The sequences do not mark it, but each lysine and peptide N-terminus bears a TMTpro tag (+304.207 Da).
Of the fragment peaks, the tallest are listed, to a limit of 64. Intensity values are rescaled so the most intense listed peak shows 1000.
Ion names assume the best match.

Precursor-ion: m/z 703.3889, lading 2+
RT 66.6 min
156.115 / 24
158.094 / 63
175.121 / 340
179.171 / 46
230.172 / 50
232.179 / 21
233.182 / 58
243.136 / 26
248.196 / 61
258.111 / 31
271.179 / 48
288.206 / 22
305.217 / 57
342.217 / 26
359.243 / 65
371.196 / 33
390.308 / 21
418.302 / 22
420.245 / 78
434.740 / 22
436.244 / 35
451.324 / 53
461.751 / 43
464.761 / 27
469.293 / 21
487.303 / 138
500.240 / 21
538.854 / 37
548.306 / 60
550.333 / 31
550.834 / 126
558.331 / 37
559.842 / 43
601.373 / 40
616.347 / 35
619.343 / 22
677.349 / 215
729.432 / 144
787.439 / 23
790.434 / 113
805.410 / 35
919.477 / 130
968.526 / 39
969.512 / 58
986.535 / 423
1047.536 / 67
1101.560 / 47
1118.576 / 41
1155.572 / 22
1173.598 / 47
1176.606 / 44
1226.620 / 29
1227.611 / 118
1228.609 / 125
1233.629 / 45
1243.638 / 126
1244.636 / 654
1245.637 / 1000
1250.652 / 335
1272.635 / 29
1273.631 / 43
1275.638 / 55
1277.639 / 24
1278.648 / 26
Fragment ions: 175.121 = y1; 288.206 = y2; 359.243 = y3; 487.303 = y4; 616.347 = y5; 729.432 = y6; 986.535 = y8; 420.245 = b1; 548.306 = b2; 677.349 = b3; 790.434 = b4; 919.477 = b5; 1047.536 = b6; 1118.576 = b7; 158.094 = y1-NH3; 271.179 = y2-NH3; 342.217 = y3-NH3; 469.293 = y4-H2O; 968.526 = y8-H2O; 969.512 = y8-NH3; 371.196 = internal-QEL; 500.240 = internal-QELE; 305.217 = whole tag
Matches:
* DQELEQALR (secure)
Chemical formula: C53[13C]7H101N15[15N]2O21 | Monoisotopic mass: 1404.7533 Da | Precursor error: +7.0 ppm | Matched intensity: 38% | Cleavages seen: 8 of 8 | Source protein: Rootletin (Crocc, Q8CJ40) | Location: 848-856 | Organism: Mus musculus

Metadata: Sampled organism(s): Mus musculus. Conditions of this sample: run type: fraction series; material: neocortex; fraction: basic pH fraction 30. Proteins were cut into peptides with trypsin. Mass spectrometer: Orbitrap Exploris 480. Fragmentation method: HCD.